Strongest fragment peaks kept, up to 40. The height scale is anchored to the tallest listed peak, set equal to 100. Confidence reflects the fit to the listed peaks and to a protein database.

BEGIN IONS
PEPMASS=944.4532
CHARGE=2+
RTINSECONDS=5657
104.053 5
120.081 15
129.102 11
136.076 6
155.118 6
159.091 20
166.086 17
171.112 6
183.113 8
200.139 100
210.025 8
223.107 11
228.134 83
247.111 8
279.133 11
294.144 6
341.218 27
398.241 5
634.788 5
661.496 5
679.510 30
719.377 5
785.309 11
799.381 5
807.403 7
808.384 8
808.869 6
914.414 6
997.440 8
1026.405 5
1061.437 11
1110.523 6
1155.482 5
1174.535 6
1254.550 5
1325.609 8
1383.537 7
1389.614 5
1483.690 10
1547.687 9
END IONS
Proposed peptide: NILGTNTIM(ox)DKMM(ox)VAGF
Posterior probability: 0.55
Also possible: NILGTNTIM(ox)DKM(ox)MVAGF (0.45)
The site of the modification is ambiguous.
Protein match: Heterogeneous nuclear ribonucleoprotein U (HNRNPU, Q00839)
Position in protein: 526-542
Organism: Homo sapiens
Precursor neutral mass: 1886.892 Da
Fragment ions (first sequence):
104.053 imm M
120.081 imm F
166.086 y1
171.112 int. LG
200.139 a2
223.107 y2
228.134 b2
247.111 int. M(ox)V
294.144 y3
341.218 b3
398.241 b4
799.381 y7
914.414 y8
997.440 y9-CH4SO
1061.437 y9
1110.523 y10-CH4SO
1174.535 y10
1389.614 y12
1483.690 y14-CH4SO
1547.687 y14

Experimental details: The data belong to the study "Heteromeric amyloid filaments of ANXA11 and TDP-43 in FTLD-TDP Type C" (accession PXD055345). The sample comes from Homo sapiens. Sample conditions: material: prefrontal cortex, sarkosyl-insoluble filament extract; clinical group: FTLD-TDP type C; extract: sarkosyl-insoluble, chymotrypsin digest; fraction: 1. Proteins were proteolysed with chymotrypsin. Instrument used: Q Exactive Plus. Fragmentation used: HCD.